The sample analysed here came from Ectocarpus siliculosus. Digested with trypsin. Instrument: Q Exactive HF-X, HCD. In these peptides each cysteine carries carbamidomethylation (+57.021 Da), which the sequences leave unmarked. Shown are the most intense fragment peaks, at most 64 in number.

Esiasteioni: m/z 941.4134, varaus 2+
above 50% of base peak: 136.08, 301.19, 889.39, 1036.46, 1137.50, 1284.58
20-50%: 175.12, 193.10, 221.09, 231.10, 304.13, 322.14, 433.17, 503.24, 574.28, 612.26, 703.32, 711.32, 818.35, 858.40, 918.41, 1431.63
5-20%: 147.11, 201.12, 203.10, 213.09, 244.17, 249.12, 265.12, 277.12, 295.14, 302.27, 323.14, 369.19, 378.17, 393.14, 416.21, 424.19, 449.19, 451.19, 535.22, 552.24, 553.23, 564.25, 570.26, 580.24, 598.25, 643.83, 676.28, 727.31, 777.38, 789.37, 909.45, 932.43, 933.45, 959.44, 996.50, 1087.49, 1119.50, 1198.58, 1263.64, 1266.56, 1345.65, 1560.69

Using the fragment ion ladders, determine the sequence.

The 2+ precursor ion, m/z 941.4134, has neutral mass 1880.812 Da.

In the y series, reading runs from the C-terminus and begins at water plus a proton (19.018):
y1 147.11: +128.09 = K
y2 244.17: +97.06 = P
y3 301.19: +57.02 = G
y4 416.21: +115.02 = D
y5 503.24: +87.03 = S
y6 574.28: +71.04 = A
y7 703.32: +129.04 = E
y8 818.35: +115.03 = D
y9 889.39: +71.04 = A
y10 1036.46: +147.07 = F
y11 1137.50: +101.04 = T
y12 1284.58: +147.08 = F
y14 1560.69: +276.11 = perhaps E + F (order unknown)
Last y -> MH+ (whole peptide): 321.13 = an unread stretch

Starting from a proton (1.007), the b series reads from the N-terminus:
b2 221.09: +220.08 = perhaps G + Y (order unknown)
b3 322.14: +101.05 = T
b4 451.19: +129.05 = E
b5 598.25: +147.06 = F

Together the steps give {220.08}TEFFTFADEASDGPK, with each open stretch written as its mass.

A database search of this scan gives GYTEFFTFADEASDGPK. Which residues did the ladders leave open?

- GY: calculated 220.085, observed 220.08
Calculated mass 1880.810 Da; observed 1880.812 Da.

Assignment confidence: very high, 99%
Ion assignments: 147.11 [y1] | 244.17 [y2] | 301.19 [y3] | 416.21 [y4] | 503.24 [y5] | 574.28 [y6] | 703.32 [y7] | 818.35 [y8] | 889.39 [y9] | 1036.46 [y10] | 1137.50 [y11] | 1284.58 [y12] | 1431.63 [y13] | 1560.69 [y14] | 221.09 [b2] | 322.14 [b3] | 451.19 [b4] | 598.25 [b5] | 1119.50 [y11-H2O] | 1266.56 [y12-H2O] | 304.13 [b3-H2O] | 433.17 [b4-H2O] | 580.24 [b5-H2O] | 727.31 [b6-H2O] | 193.10 [a2] | 570.26 [a5] | 203.10 [int(TE-CO)] | 213.09 [int(TE-H2O)] | 231.10 [int(TE)] | 249.12 [int(FT)] | 265.12 [int(YT)] | 277.12 [int(EF)] | 295.14 [int(FF)] | 378.17 [int(TEF)] | 424.19 [int(EFF)] | 136.08 [immonium Y]